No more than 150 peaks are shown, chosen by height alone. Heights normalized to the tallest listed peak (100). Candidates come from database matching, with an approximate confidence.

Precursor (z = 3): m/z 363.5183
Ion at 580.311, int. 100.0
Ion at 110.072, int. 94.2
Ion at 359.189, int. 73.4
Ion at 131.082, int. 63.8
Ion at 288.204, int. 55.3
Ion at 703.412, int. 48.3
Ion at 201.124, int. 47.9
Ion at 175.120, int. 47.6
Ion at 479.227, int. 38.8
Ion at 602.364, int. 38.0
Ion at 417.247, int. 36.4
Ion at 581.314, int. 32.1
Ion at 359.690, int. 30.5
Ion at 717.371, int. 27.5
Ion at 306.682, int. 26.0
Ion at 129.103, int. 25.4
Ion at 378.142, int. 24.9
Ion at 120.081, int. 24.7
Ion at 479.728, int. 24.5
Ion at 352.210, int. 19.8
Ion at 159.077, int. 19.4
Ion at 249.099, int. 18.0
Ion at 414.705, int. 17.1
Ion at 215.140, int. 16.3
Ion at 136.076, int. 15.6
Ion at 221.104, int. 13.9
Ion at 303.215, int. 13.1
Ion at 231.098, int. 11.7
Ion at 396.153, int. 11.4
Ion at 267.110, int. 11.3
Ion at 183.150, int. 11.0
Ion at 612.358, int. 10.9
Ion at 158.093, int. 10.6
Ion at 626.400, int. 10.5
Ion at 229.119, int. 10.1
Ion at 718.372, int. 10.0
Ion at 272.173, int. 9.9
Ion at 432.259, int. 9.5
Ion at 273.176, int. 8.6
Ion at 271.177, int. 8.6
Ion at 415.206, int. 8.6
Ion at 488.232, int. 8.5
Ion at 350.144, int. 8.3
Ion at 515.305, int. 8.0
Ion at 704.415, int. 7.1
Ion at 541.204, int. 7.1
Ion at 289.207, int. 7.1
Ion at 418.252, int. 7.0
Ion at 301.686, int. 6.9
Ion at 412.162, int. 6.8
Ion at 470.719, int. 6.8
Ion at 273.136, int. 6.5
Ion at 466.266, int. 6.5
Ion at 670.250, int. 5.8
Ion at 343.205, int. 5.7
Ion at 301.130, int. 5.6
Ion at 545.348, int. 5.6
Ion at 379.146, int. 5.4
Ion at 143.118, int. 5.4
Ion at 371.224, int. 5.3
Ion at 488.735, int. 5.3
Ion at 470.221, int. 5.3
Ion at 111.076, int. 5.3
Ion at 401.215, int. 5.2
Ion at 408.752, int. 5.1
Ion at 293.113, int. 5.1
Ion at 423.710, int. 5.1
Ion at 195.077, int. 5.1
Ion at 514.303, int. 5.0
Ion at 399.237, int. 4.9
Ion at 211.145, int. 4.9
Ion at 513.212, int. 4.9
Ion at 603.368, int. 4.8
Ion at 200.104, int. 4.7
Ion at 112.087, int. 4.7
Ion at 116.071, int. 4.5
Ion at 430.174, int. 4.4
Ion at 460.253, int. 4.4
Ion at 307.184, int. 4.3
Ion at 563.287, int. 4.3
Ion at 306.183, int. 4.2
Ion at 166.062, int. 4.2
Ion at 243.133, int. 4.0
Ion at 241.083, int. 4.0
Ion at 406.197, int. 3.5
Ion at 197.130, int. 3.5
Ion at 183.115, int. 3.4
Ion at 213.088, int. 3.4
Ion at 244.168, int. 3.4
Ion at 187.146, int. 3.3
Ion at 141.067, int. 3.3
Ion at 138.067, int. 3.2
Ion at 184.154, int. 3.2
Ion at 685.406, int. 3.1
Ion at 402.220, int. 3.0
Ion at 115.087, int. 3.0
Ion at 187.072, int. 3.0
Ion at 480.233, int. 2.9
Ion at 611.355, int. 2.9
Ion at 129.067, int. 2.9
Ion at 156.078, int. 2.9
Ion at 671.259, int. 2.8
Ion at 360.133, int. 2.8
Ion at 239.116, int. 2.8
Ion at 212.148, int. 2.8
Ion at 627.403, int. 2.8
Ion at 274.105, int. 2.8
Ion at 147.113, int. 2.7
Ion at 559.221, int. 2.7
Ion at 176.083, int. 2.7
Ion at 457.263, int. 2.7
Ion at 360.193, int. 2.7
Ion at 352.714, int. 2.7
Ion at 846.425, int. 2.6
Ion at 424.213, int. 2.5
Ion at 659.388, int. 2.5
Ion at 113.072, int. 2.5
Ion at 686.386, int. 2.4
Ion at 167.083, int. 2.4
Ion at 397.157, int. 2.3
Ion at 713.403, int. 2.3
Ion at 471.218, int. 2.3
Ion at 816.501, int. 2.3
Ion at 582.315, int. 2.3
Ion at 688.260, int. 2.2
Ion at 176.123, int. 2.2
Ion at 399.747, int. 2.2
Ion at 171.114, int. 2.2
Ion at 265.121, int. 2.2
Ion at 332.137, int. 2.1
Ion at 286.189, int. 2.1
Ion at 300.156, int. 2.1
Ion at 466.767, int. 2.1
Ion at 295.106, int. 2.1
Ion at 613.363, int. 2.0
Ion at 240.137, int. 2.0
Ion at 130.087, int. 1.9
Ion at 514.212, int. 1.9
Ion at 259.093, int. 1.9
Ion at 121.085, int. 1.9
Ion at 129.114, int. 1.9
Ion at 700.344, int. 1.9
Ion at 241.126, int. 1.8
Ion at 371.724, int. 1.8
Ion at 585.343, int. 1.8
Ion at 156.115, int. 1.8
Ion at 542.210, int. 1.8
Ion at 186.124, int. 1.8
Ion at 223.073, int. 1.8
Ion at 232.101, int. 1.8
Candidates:
1. LEEHYELR (prob. 99%)
PTMs: none
Chemical formula: C48H73N13O16
Calculated monoisotopic mass: 1087.5298 Da
Bond coverage: 7 of 7
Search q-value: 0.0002
Protein match: Plasminogen activator inhibitor 2 (SERPINB2, P05120)
Location: 314-321
Neutral mass: 1087.533 Da
Order not fixed by the main ion series: none
Fragment matches: 175.120 y1 +R, 288.204 y2 +L, 417.247 y3 +E, 580.311 y4 +Y, 717.371 y5 +H, 359.189 y5(2+), 423.710 y6(2+) +E, 488.232 y7(2+) +E, 243.133 b2 +LE, 158.093 y1-17, 271.177 y2-17, 399.237 y3-18, 563.287 y4-17, 700.344 y5-17, 414.705 y6-18(2+), 479.227 y7-18(2+), 215.140 a2, 231.098 internal EE-28, 239.116 internal EH-28, 241.083 internal EE-18, 249.099 internal EH-18, 259.093 internal EE, 265.121 internal YE-28, 267.110 internal EH, 273.136 internal HY-28, 293.113 internal YE, 301.130 internal HY, 378.142 internal EEH-18, 396.153 internal EEH, 406.197 internal YEL, 412.162 internal EHY-18, 430.174 internal EHY, 110.072 immonium H, 112.087 immonium R-17, 129.114 immonium R, 136.076 immonium Y, 111.076 immonium H+i, 176.123 y1+i, 232.101 internal EE-28+i, 289.207 y2+i, 359.690 y5(2+)+i, 360.193 y5(2+)+2i, 379.146 internal EEH-18+i, 397.157 internal EEH+i, 415.206 y6-18(2+)+i, 418.252 y3+i, 424.213 y6(2+)+i, 479.728 y7-18(2+)+i, 480.233 y7-18(2+)+2i, 488.735 y7(2+)+i, 581.314 y4+i, 582.315 y4+2i, 718.372 y5+i

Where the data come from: The biological source of the sample is Homo sapiens. Experimental condition: material: integrin adhesion complexes from keratinocytes; time: 72 h culture; extract: DTBP-crosslinked integrin adhesion complex isolation, in-gel trypsin digestion. Digest: trypsin. Instrument for these spectra: Q Exactive HF.